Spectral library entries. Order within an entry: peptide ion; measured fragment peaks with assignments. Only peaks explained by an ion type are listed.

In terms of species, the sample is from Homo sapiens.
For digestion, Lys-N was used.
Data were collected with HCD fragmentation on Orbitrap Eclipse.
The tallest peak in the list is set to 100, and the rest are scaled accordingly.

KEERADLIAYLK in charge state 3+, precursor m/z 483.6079
129.102 76 y1-18
130.086 45 y1-17
136.075 100 Imm-Y
147.113 55 y1
207.113 5 internal AY-28
235.108 6 internal AY
260.197 23 y2
356.665 21 b6-17(2+)
365.180 19 b6(2+)
413.210 14 b7-17(2+)
421.721 10 b7(2+)
423.258 9 y3
469.748 15 b8-17(2+)
477.931 57 p-17(3+)
494.296 21 y4
505.268 28 b9-17(2+)
513.781 31 b9(2+)
595.313 8 b10(2+)
596.339 19 y10(2+)
607.384 7 y5
651.859 10 b11(2+)
660.860 63 y11(2+)
712.329 8 b6-17
720.458 7 y6
729.354 6 b6
825.409 20 b7-17
842.438 11 b7
1009.532 26 b9-17
1026.552 29 b9
1161.631 5 a10
1172.592 8 b10-17
1189.619 11 b10
Reliability: firm